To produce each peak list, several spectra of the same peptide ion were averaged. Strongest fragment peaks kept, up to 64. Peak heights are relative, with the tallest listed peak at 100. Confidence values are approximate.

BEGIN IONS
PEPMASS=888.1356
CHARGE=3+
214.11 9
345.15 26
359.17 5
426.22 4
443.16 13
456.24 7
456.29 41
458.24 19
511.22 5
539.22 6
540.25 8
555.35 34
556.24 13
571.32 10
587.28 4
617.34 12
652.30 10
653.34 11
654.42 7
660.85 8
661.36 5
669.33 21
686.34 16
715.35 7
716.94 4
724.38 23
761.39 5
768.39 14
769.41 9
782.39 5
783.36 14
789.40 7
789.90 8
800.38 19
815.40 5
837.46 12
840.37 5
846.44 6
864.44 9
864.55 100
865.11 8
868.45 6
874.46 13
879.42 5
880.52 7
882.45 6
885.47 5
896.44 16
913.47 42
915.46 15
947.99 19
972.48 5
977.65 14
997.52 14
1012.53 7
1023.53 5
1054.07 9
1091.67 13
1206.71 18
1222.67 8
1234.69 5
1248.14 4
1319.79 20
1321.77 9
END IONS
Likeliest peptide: APC(cam)NLLVFGLGAESPLWLALNHGGR [99%]
Modified residues: carbamidomethylation on C3
Molecular formula: C121H188N34O32S
Theoretical neutral mass: 2661.3850 Da
Intensity explained: 34%
Explained peaks: 426.22 y4+, 443.16 b4+, 539.22 b5-NH3+, 540.25 y5+, 556.24 b5+, 617.34 y11++, 652.30 b6-NH3+, 653.34 y6+, 660.85 y12++, 661.36 y12++ 13C, 669.33 b6+, 724.38 y7+, 768.39 b7+, 769.41 b7+ 13C, 789.40 y15++, 789.90 y15++ 13C, 837.46 y8+, 864.44 y24+++, 874.46 y17++, 882.45 precursor-NH3+++, 915.46 b8+, 947.99 y18++, 972.48 b9+, 997.52 y19++, 1023.53 y9+, 1054.07 y20++

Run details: Sample organism: Zea mays. Fragmentation mode: CID.